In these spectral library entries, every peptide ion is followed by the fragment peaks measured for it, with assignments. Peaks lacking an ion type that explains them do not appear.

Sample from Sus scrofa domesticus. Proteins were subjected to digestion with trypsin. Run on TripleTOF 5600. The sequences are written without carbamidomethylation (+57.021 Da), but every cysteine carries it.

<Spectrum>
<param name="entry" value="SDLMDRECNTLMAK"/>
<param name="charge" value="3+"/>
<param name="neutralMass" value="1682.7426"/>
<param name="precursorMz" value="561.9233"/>
<m_z>129.10 130.09 175.07 201.12 203.06 218.15 229.12 316.15 349.19 462.28 516.26 619.29 677.37 684.81 798.86 837.39 966.43 1122.55 1220.54 1463.69 1481.69</m_z>
<h>57 47 93 64 313 120 38 187 151 47 47 459 98 1000 223 38 38 227 38 91 1000</h>
<annotation>"y1-H2O" "y1-NH3" "a2" "y2-NH3" "b2" "y2" "int DL" "b3" "y3" "y4" "int LMDR" "y10^2+" "y6" "y11^2+" "y13^2+" "y7" "y8" "y9" "y10-NH3" "y12-H2O" "y12"</annotation>
</Spectrum>
Estimated probability: 99%

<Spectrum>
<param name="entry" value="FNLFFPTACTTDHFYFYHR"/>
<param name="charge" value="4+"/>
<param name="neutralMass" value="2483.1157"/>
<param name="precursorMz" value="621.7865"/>
<m_z>120.08 262.12 295.15 375.20 494.28 522.28 605.95 669.34 693.81 773.83 785.37 899.89 908.39 915.41 932.44 981.94 1069.50 1184.53 1267.56 1617.69 1945.81</m_z>
<h>1000 649 307 341 190 204 255 256 204 205 657 307 376 153 618 102 412 457 107 409 102</h>
<annotation>"Imm-F" "b2" "y2-NH3" "b3" "a4" "b4" "y14^3+" "b5" "y10^2+" "y11^2+" "y5" "y14-NH3^2+" "y14^2+" "y6-NH3" "y6" "y15^2+" "y7" "y8" "y9-H2O" "y12" "y15-NH3"</annotation>
</Spectrum>
Estimated probability: 99%